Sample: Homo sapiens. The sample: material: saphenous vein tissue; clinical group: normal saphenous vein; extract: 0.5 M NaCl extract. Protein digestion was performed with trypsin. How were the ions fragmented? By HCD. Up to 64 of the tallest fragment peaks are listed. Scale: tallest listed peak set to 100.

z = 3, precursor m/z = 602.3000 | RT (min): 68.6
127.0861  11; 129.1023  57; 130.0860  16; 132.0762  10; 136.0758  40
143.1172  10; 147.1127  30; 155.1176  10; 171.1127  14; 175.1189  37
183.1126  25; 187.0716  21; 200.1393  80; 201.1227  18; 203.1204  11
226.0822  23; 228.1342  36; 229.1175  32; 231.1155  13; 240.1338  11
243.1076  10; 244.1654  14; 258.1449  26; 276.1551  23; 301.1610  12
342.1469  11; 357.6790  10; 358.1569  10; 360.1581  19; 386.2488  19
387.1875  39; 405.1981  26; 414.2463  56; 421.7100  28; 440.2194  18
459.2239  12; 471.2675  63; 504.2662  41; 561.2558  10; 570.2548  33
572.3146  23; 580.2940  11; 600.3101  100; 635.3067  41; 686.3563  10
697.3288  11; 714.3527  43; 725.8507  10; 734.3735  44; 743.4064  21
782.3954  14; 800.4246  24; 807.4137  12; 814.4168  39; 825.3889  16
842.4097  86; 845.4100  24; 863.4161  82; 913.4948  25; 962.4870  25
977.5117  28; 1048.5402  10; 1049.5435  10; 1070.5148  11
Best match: RGSIGENQVEVMVEEK as its M+1 isotope
Certainty: good, 90%
Alternative assignments: none
Calculated monoisotopic mass: 1802.8833 Da
Matched intensity: 77%
Precursor neutral mass: 1803.878 Da (M+1 peak)
Residues whose order the peaks leave open: R1-S3
Fragment ions:
  147.1127 y1
  276.1551 y2
  405.1981 y3
  504.2662 y4
  635.3067 y5
  734.3735 y6
  863.4161 y7
  962.4870 y8
  301.1610 b3
  414.2463 b4
  471.2675 b5
  600.3101 b6
  714.3527 b7
  357.6790 b7^2
  842.4097 b8
  421.7100 b8^2
  1070.5148 b10
  129.1023 y1-18
  130.0860 y1-17
  258.1449 y2-18
  387.1875 y3-18
  845.4100 y7-18
  697.3288 b7-17
  825.3889 b8-17
  386.2488 a4
  572.3146 a6
  686.3563 a7
  814.4168 a8
  143.1172 internal IG-28
  171.1127 internal IG
  183.1126 internal SI-18
  187.0716 internal GE
  200.1393 internal QV-28
  201.1227 internal SI
  203.1204 internal VM-28
  228.1342 internal QV
  229.1175 internal VE
  231.1155 internal VM
  243.1076 internal NQ
  342.1469 internal EVM-18
  360.1581 internal EVM
  459.2239 internal VEVM